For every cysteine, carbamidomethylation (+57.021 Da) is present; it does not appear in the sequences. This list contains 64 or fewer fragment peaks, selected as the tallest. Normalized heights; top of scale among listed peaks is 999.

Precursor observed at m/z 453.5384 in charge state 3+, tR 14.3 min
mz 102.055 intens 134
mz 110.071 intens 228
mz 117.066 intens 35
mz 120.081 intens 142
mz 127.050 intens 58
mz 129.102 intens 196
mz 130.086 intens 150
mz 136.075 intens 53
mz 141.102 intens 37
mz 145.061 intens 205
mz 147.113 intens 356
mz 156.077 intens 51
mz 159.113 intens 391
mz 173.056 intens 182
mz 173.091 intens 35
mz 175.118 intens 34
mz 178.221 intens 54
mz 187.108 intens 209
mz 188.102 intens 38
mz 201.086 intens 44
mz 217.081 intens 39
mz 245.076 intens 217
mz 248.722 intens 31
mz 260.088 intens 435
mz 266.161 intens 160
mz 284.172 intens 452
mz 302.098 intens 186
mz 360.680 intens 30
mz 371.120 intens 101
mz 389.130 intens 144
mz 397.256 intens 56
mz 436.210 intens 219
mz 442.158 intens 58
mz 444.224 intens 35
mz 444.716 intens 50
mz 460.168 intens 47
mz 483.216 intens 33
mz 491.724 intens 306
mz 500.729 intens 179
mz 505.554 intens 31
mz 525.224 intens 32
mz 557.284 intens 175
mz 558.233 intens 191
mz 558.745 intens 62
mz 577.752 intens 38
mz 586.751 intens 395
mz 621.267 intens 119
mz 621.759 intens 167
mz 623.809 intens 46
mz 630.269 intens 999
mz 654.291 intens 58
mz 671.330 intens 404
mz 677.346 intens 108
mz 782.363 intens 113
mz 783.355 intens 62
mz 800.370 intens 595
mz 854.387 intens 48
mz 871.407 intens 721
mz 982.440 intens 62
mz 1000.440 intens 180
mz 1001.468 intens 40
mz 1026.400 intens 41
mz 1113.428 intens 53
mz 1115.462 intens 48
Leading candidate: VSGDEAENCIHK (prob. 99%)
Modified residues: only the fixed ones; Elemental formula: C54H87N17O22S; Mass error: +0.1 ppm; Share of listed intensity explained: 87%; Backbone bonds with an ion: 11 of 11; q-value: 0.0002; Precursor neutral mass: 1357.593 Da; Peptide ends: one end was not made by the enzyme; Order not shown by the fragments: none
Annotation:
imm(E)	102.055
imm(H)	110.071
int SG-CO	117.066
int SG-H2O	127.050
y(1)-H2O	129.102
y(1)-NH3	130.086
int SG	145.061
y(1)	147.113
a(2)	159.113
int GD	173.056
int EA-CO	173.091
b(2)	187.108
int EA	201.086
int DE-CO	217.081
int DE	245.076
int SGD	260.088
y(2)-H2O	266.161
y(2)	284.172
int GDE	302.098
int SGDE	389.130
y(3)	397.256
y(7)^2+	436.210
y(8)-H2O^2+	491.724
y(8)^2+	500.729
int NCIH	525.224
y(4)	557.284
y(10)-H2O^2+	577.752
y(10)^2+	586.751
y(11)-H2O^2+	621.267
y(11)-NH3^2+	621.759
y(11)^2+	630.269
y(5)-NH3	654.291
y(5)	671.330
y(6)-H2O	782.363
y(6)-NH3	783.355
y(6)	800.370
y(7)-NH3	854.387
y(7)	871.407
y(8)-H2O	982.440
y(8)	1000.440
y(9)	1115.462

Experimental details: Recorded for this sample: run type: standard; material: synthetic tryptic peptide pool. The instrument was Orbitrap Fusion ETD, and the fragmentation method was HCD. No biological sample was used; the peptides were synthesised.